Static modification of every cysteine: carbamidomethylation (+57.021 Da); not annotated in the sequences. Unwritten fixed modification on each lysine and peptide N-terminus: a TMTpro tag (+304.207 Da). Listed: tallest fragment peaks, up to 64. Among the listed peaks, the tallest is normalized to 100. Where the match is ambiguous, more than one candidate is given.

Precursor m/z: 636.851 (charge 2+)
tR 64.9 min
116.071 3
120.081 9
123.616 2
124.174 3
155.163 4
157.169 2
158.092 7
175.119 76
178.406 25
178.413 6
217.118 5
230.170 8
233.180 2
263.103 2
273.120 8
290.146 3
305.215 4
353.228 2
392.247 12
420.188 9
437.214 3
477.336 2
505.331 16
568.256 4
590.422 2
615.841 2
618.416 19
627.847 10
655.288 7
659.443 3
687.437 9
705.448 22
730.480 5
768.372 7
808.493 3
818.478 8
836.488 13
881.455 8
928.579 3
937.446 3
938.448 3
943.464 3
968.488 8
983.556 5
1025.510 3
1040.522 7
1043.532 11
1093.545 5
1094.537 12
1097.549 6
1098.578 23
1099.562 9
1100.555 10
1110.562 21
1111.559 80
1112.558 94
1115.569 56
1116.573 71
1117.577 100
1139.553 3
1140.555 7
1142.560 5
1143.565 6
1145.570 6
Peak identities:
ion	m/z
y1 +R	175.119
y2 +D	290.146
y3 +F	437.214
y4 +M	568.256
y5 +S	655.288
y6 +I	768.372
y7 +I	881.455
b1 +S	392.247
b2 +I	505.331
b3 +I	618.416
b4 +S	705.448
b5 +M	836.488
b6 +F	983.556
b7 +D	1098.578
y1-NH3	158.092
y2-NH3	273.120
y3-NH3	420.188
b4-H2O	687.437
b5-H2O	818.478
a2	477.336
a3	590.422
a5	808.493
prec-H2O++	627.847
imm F	120.081
whole tag	305.215
Interpretation: SIISMFDR 99%
Modifications: only the fixed ones | Elemental formula: C50[13C]7H94N12[15N]2O16S | Calculated monoisotopic mass: 1271.6868 Da | Explained intensity: 32% | Protein match: Programmed cell death protein 6 (PDCD6, O75340) | Protein positions: 67-74 | Protein's organism: Homo sapiens

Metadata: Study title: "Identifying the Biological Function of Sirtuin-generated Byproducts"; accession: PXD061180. The origin of the sample is Homo sapiens. Sample conditions: strain: HCT116; material: cell lysate; extract: soluble fraction after 48-58 °C heat gradient; multiplexed treatments: water control, O-acetyl-ADP-ribose, ADP-ribose, nicotinamide, NAD, AMP (1 mM each). Enzymatic digestion was performed using trypsin. The fragmentation method was HCD, and the measurements were made on Orbitrap Fusion Lumos.